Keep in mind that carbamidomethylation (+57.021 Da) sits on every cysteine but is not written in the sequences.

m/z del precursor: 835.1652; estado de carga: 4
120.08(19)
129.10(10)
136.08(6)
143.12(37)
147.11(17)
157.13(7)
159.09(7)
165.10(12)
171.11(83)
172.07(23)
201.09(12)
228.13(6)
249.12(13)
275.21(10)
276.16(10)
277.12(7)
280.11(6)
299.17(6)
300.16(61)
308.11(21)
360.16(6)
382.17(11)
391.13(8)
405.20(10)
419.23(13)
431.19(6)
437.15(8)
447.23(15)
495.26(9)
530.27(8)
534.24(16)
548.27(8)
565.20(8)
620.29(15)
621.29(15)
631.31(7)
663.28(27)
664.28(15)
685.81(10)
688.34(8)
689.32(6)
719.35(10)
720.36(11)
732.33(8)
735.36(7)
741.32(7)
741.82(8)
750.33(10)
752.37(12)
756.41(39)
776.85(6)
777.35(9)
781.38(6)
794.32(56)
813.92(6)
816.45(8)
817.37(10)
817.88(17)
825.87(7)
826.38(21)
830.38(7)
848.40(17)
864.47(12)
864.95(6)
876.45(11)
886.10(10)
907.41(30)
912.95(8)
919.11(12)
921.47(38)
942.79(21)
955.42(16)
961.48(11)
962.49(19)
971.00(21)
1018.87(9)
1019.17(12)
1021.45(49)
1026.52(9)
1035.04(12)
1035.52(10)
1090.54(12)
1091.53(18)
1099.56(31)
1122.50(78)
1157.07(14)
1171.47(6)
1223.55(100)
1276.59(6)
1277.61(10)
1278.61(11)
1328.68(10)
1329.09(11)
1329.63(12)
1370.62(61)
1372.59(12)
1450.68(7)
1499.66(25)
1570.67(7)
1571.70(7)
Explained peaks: 147.11 -> y1 +K; 275.21 -> y2 +K; 816.45 -> y7; 817.88 -> y14++; 1157.07 -> y20++; 886.10 -> y23+++ +DDI; 919.11 -> y24+++ +V; 942.79 -> y25+++ +A; 172.07 -> b2 +GN; 129.10 -> y1-H2O; 382.17 -> b5-NH3; 495.26 -> b6-NH3
Peptide call: GNLGGIAVDDISINNHISQEDCAKPTDLDKK (strong, 90%)
Modifications: only the fixed ones | Explained intensity: 10% | Precursor neutral mass: 3336.632 Da | Order not shown by the fragments: G1-N2, L3-I6, D9-I11, S12-I17, S18-K24, P25-D29

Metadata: Sample organism: Mus musculus. Sample details: material: primary myoblasts; genotype: floxed control (Tnf flox); time: 2 days differentiation; extract: cytoplasmic protein fraction. Enzyme: trypsin. The instrument in this experiment was Orbitrap Exploris 480; ions were fragmented by HCD.